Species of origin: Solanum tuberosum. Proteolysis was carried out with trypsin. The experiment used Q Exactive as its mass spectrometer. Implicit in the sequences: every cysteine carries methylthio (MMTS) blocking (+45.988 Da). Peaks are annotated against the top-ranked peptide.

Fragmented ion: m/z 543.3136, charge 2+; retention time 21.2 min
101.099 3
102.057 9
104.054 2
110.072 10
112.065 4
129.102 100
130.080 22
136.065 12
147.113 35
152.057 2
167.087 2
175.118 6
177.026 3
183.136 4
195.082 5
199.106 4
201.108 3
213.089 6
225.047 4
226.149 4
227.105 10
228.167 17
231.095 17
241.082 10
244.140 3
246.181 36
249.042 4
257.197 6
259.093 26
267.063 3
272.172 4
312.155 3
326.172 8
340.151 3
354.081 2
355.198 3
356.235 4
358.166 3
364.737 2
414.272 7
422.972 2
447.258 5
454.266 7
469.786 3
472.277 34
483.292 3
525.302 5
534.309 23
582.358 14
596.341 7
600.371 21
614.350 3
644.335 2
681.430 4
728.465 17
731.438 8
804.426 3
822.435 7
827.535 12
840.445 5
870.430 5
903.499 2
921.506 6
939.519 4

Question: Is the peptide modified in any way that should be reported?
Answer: No modification to report.

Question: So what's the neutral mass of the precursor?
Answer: Take the m/z, subtract 1.00728, multiply what remains by 2, and you get 1084.613 Da.

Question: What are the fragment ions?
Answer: y1 147.113 | y2 246.181 | y4 472.277 | y5 600.371 | y6 728.465 | y6++ 364.737 | y7 827.535 | y7++ 414.272 | b2 259.093 | b5 614.350 | b7 840.445 | b8 939.519 | y1-H2O 129.102 | y4-H2O 454.266 | y5-H2O 582.358 | y8-H2O++ 469.786 | b2-H2O 241.082 | b3-H2O 340.151 | b5-H2O 596.341 | b7-H2O 822.435 | b8-H2O 921.506 | a2 231.095 | precursor-H2O++ 534.309 | int(PE-CO) 199.106 | int(PE) 227.105 | int(KK) 257.197 | int(PEV) 326.172 | int(KPE) 355.198 | int(KKPE) 483.292

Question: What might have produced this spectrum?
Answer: EEVKKPEVK
Probability correct: 99%

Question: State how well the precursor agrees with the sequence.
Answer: The calculated m/z comes out at 543.3137, for an error of -0.2 ppm.

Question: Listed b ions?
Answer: b2, b5, b7 and b8.

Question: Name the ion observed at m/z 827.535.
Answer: m/z 827.535, ion y7, the last 7 residues (VKKPEVK), charge 1+.

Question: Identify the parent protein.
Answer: 17.6 kDa class 1 small heat shock protein (HSP17.6, W5XNJ3), residues 140 to 148; the same sequence is also encoded elsewhere (other genes: 1).